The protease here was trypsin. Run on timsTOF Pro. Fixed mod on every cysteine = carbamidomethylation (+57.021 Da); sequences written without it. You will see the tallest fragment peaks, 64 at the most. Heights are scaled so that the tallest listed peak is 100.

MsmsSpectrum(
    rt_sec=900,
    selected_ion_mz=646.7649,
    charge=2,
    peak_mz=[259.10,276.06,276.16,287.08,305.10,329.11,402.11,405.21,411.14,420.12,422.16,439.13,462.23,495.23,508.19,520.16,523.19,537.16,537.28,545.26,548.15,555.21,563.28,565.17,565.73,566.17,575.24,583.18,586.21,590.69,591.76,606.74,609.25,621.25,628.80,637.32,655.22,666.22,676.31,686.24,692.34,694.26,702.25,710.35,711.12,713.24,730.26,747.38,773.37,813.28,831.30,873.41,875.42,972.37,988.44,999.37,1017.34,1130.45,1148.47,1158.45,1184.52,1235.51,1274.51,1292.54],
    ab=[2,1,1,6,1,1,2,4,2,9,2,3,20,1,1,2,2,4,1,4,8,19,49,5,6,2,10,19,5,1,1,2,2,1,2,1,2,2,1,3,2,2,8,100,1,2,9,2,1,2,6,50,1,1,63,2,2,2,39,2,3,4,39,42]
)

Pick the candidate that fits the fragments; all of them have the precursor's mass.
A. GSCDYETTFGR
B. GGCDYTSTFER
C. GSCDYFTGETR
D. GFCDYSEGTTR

Candidate C.

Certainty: 99%
Ions assigned:
int CD: 276.06
y2: 276.16
b3-H2O: 287.08
b4-H2O: 402.11
y3: 405.21
b4: 420.12
int CDY: 439.13
y4: 462.23
y5-H2O: 545.26
y5: 563.28
b5-H2O: 565.17
y9-H2O++: 565.73
b5: 583.18
y10-H2O++: 609.25
y6-H2O: 692.34
y6: 710.35
b6: 730.26
b7-H2O: 813.28
b7: 831.30
y7: 873.41
y8: 988.44
b9-H2O: 999.37
y9-H2O: 1130.45
y9: 1148.47
y10: 1235.51